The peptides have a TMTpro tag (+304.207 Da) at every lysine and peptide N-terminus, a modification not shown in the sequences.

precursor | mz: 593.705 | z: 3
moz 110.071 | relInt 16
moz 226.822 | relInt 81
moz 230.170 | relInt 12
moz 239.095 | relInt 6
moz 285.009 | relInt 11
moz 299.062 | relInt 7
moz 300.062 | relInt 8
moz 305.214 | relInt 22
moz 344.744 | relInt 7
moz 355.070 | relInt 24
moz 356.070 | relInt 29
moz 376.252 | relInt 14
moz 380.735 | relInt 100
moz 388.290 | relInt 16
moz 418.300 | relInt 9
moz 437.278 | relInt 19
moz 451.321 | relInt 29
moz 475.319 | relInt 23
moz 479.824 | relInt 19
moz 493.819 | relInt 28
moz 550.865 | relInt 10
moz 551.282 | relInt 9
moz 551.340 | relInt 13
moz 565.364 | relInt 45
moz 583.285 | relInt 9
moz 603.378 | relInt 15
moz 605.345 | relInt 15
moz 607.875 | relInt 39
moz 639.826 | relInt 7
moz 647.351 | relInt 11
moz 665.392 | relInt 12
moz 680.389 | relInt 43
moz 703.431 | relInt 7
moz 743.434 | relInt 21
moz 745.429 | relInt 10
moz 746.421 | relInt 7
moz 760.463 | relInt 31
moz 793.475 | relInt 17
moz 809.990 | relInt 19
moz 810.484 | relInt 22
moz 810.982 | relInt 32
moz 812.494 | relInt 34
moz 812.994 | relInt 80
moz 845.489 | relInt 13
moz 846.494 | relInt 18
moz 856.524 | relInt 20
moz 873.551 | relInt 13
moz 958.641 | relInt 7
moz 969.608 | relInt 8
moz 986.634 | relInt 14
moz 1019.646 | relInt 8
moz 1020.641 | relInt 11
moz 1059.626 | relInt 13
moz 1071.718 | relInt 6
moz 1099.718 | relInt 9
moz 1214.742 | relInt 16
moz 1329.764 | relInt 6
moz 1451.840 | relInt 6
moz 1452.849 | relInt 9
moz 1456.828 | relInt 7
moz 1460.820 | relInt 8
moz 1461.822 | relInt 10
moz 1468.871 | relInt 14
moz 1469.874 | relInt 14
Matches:
- RLADLLLDNK [99%]
Modified residues: only the fixed ones
Chemical formula: C67[13C]14H141N17[15N]4O22
Explained intensity: 41%
Backbone bonds with an ion: 6 of 9
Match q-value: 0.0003
Stretches of unproven order: R1-D4
Fragment matches:
moz 110.071 | relInt 16 | ann n/a
moz 226.822 | relInt 81 | ann n/a
moz 230.170 | relInt 12 | ann n/a
moz 239.095 | relInt 6 | ann n/a
moz 285.009 | relInt 11 | ann n/a
moz 299.062 | relInt 7 | ann n/a
moz 300.062 | relInt 8 | ann n/a
moz 305.214 | relInt 22 | ann tag ion
moz 344.744 | relInt 7 | ann n/a
moz 355.070 | relInt 24 | ann n/a
moz 356.070 | relInt 29 | ann n/a
moz 376.252 | relInt 14 | ann n/a
moz 380.735 | relInt 100 | ann b4^2+
moz 388.290 | relInt 16 | ann n/a
moz 418.300 | relInt 9 | ann n/a
moz 437.278 | relInt 19 | ann b5^2+
moz 451.321 | relInt 29 | ann y1
moz 475.319 | relInt 23 | ann n/a
moz 479.824 | relInt 19 | ann n/a
moz 493.819 | relInt 28 | ann b6^2+
moz 550.865 | relInt 10 | ann n/a
moz 551.282 | relInt 9 | ann n/a
moz 551.340 | relInt 13 | ann n/a
moz 565.364 | relInt 45 | ann y2
moz 583.285 | relInt 9 | ann n/a
moz 603.378 | relInt 15 | ann n/a
moz 605.345 | relInt 15 | ann n/a
moz 607.875 | relInt 39 | ann b8^2+
moz 639.826 | relInt 7 | ann n/a
moz 647.351 | relInt 11 | ann n/a
moz 665.392 | relInt 12 | ann n/a
moz 680.389 | relInt 43 | ann y3
moz 703.431 | relInt 7 | ann n/a
moz 743.434 | relInt 21 | ann b4-17
moz 745.429 | relInt 10 | ann n/a
moz 746.421 | relInt 7 | ann n/a
moz 760.463 | relInt 31 | ann b4
moz 793.475 | relInt 17 | ann y4
moz 809.990 | relInt 19 | ann n/a
moz 810.484 | relInt 22 | ann n/a
moz 810.982 | relInt 32 | ann n/a
moz 812.494 | relInt 34 | ann n/a
moz 812.994 | relInt 80 | ann n/a
moz 845.489 | relInt 13 | ann n/a
moz 846.494 | relInt 18 | ann n/a
moz 856.524 | relInt 20 | ann b5-17
moz 873.551 | relInt 13 | ann b5
moz 958.641 | relInt 7 | ann a6
moz 969.608 | relInt 8 | ann b6-17
moz 986.634 | relInt 14 | ann b6
moz 1019.646 | relInt 8 | ann y6
moz 1020.641 | relInt 11 | ann n/a
moz 1059.626 | relInt 13 | ann n/a
moz 1071.718 | relInt 6 | ann a7
moz 1099.718 | relInt 9 | ann b7
moz 1214.742 | relInt 16 | ann b8
moz 1329.764 | relInt 6 | ann n/a
moz 1451.840 | relInt 6 | ann n/a
moz 1452.849 | relInt 9 | ann n/a
moz 1456.828 | relInt 7 | ann n/a
moz 1460.820 | relInt 8 | ann n/a
moz 1461.822 | relInt 10 | ann n/a
moz 1468.871 | relInt 14 | ann n/a
moz 1469.874 | relInt 14 | ann n/a

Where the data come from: Proteins were cut into peptides with trypsin. Mass spectrometer used: Orbitrap Fusion Lumos.